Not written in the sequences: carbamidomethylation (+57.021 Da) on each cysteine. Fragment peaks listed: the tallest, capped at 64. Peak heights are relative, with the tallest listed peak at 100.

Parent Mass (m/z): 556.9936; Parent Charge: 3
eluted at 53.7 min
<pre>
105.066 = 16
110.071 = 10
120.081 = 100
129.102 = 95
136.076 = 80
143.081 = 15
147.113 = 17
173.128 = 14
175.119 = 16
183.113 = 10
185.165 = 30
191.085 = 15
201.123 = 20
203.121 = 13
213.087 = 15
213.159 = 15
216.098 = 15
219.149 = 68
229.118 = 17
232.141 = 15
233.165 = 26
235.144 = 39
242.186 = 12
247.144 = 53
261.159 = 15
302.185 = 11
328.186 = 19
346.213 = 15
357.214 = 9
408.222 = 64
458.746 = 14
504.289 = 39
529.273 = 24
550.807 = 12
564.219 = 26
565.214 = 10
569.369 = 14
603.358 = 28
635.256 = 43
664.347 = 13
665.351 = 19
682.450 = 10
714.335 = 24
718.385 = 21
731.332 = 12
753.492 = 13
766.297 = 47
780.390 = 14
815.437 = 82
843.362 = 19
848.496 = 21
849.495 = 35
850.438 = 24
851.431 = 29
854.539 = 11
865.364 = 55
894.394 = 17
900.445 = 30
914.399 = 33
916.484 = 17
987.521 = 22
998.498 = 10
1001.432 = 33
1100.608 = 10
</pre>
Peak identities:
m/z 175.119: y1
m/z 504.289: y5
m/z 603.358: y6
m/z 302.185: y6^2+
m/z 718.385: y7
m/z 815.437: y8
m/z 408.222: y8^2+
m/z 916.484: y9
m/z 458.746: y9^2+
m/z 987.521: y10
m/z 1100.608: y11
m/z 550.807: y11^2+
m/z 242.186: b2
m/z 357.214: b3
m/z 569.369: b5
m/z 682.450: b6
m/z 753.492: b7
m/z 854.539: b8
m/z 328.186: DLV internal
Candidate: LKDLVIATPDVGGSKR (0.99)
PTMs: none | Elemental formula: C73H129N21O23 | Monoisotopic mass: 1667.9570 Da | Precursor mass error: +1.2 ppm | Share of listed intensity explained: 25% | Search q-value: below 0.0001 | Neutral mass: 1667.959 Da
Probably mixed in: FVVMAGCDGR (2+), giving y2 232.141, b2 247.144, b3 346.213, y5 564.219, y6 635.256, y7 766.297, y8 865.364

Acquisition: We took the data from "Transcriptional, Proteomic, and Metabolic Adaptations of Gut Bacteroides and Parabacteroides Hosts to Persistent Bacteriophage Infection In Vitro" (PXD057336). enzyme=trypsin. Instrument used: Orbitrap Exploris 480. Fragmentation used: HCD.